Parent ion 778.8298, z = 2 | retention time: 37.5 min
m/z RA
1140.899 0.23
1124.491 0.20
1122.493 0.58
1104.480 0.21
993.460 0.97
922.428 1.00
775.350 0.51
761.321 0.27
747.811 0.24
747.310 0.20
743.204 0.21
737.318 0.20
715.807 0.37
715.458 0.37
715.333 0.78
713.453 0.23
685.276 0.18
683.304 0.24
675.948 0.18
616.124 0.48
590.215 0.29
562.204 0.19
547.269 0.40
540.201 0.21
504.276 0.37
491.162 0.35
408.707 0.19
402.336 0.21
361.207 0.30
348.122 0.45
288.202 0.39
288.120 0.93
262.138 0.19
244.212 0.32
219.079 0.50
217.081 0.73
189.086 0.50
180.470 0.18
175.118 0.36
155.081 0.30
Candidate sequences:
#1 SEAM[Oxidation]EAFNNGEVDK (confidence 99%)
Formula: C63H97N17O27S | Precursor error: -0.6 ppm | Backbone bonds with an ion: 9 of 13 | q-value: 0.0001 | Organism: Entamoeba histolytica | Observed mass: 1555.645 Da | Order taken from the database: S1-E2, G10-E11, D13-K14
Ions assigned: y2 at 262.138; y3 at 361.207; y5 at 547.269; y7 at 775.350; y8 at 922.428; y9 at 993.460; y10 at 1122.493; b2 at 217.081; b3 at 288.120; a2 at 189.086; int. AM[Oxidation] at 219.079; int. EAM[Oxidation] at 348.122

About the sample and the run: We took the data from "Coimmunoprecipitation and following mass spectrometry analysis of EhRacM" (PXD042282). Sample: Entamoeba histolytica HM-1:IMSS. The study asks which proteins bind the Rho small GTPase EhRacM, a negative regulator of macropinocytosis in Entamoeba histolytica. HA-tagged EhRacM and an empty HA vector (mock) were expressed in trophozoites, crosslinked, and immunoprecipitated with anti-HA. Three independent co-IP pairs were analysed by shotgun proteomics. Experimental condition: strain: HM-1:IMSS; material: trophozoites; genotype: HA-EhRacM overexpression; treatment: DSP crosslinking; medium: BIS medium; extract: anti-HA co-immunoprecipitation eluate. Digest: trypsin. Instrument: Orbitrap Fusion Lumos.